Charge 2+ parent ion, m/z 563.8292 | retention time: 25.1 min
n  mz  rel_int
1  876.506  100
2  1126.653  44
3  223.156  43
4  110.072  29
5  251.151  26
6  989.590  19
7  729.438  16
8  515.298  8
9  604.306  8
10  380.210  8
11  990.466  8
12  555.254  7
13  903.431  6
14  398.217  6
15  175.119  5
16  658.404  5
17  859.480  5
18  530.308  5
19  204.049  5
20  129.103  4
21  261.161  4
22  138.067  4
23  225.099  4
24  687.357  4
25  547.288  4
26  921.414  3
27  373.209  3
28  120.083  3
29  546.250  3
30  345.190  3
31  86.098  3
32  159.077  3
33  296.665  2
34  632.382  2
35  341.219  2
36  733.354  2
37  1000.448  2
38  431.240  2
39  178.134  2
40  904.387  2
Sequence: HIFAKVQQR 99%
Elemental formula: C51H83N17O12
Monoisotopic mass: 1125.6407 Da
Error: +2.8 ppm
Explained intensity: 78%
Bonds covered: 7 of 8
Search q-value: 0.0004
Protein: SWI/SNF-related matrix-associated actin-dependent regulator of chromatin subfamily D member 2 (SMARCD2, Q92925)
Protein positions: 510-518
Observed mass: 1125.644 Da
Stretches of unproven order: none
Peak assignments:
L/I immonium	86.098
H immonium	110.072
F immonium	120.083
y1+	175.119
a2+	223.156
b2+	251.151
int. IF	261.161
b3-H2O+	380.210
b3+	398.217
y3+	431.240
y4+	530.308
y5+	658.404
y6+	729.438
y7-NH3+	859.480
y7+	876.506
y8+	989.590
prec+	1126.653

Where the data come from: Organism of origin: Homo sapiens. Recorded for this sample: extract: MHC class I immunoprecipitated peptides. No protease step here; the peptides were measured undigested. Data were collected on orbitrap.